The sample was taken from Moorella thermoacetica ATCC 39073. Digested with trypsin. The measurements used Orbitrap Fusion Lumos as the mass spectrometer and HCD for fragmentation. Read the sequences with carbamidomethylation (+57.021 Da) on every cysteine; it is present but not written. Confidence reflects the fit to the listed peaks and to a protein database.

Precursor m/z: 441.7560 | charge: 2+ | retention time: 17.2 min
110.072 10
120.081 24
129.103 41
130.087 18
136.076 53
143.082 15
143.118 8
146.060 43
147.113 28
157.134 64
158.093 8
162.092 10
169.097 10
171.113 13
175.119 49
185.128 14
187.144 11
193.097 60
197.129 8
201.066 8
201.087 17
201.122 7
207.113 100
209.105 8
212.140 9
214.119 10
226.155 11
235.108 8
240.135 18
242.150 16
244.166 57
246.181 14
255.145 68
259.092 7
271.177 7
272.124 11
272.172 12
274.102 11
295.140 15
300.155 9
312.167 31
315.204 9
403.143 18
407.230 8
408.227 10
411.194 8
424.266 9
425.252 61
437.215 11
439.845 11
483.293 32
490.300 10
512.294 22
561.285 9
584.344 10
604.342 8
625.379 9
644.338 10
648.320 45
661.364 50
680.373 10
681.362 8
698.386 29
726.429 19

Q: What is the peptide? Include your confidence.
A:
  ALNTPAAPK (confidence 99%)

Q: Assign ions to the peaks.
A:
147.11 → y1
244.17 → y2
315.20 → y3
483.29 → y5
242.15 → y5++
584.34 → y6
698.39 → y7
185.13 → b2
129.10 → y1-H2O
130.09 → y1-NH3
226.16 → y2-H2O
680.37 → y7-H2O
681.36 → y7-NH3
157.13 → a2
271.18 → a3
240.14 → internal-PAA

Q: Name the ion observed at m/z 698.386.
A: Assignment for m/z 698.386: y7, i.e. the last 7 residues (NTPAAPK), charge 1+.